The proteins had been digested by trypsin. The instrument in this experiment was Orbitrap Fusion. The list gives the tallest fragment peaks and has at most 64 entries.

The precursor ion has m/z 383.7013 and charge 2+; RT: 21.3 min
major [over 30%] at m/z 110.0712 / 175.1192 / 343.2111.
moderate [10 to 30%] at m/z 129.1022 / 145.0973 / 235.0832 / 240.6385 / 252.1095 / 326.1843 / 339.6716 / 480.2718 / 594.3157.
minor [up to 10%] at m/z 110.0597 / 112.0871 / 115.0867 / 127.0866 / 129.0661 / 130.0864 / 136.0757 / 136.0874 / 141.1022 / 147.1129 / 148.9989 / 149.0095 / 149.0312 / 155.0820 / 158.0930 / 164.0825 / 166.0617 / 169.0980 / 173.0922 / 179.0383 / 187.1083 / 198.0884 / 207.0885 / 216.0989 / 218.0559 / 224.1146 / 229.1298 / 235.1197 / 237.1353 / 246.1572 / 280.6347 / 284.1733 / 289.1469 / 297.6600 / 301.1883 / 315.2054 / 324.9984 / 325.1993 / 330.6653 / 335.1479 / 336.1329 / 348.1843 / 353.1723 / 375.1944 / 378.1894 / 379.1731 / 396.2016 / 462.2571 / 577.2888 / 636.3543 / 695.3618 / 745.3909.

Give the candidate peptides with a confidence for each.
ATNHPAR (confidence 0.99)

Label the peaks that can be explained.
110.0712 -> Imm-H, 112.0871 -> Imm-R-NH3, 141.1022 -> internal PA-CO, 145.0973 -> a2, 155.0820 -> b2-H2O, 158.0930 -> y1-NH3, 169.0980 -> internal PA, 173.0922 -> b2, 175.1192 -> y1, 198.0884 -> internal TN-H2O, 216.0989 -> internal TN, 224.1146 -> internal NH-CO, 229.1298 -> y2-NH3, 235.1197 -> internal HP, 240.6385 -> y4(2+), 246.1572 -> y2, 252.1095 -> internal NH, 289.1469 -> y5-NH3(2+), 297.6600 -> y5(2+), 325.1993 -> y3-H2O, 326.1843 -> y3-NH3, 339.6716 -> y6-NH3(2+), 343.2111 -> y3, 348.1843 -> y6(2+), 375.1944 -> precursor-NH3(2+), 462.2571 -> y4-H2O, 480.2718 -> y4, 577.2888 -> y5-NH3, 594.3157 -> y5, 695.3618 -> y6

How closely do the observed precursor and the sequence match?
Taking 383.7014 as the calculated m/z, the error equals -0.2 ppm.

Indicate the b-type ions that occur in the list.
b2.

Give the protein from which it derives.
Rho GTPase-activating protein 31 (ARHGAP31, Q2M1Z3), residues 259 to 265.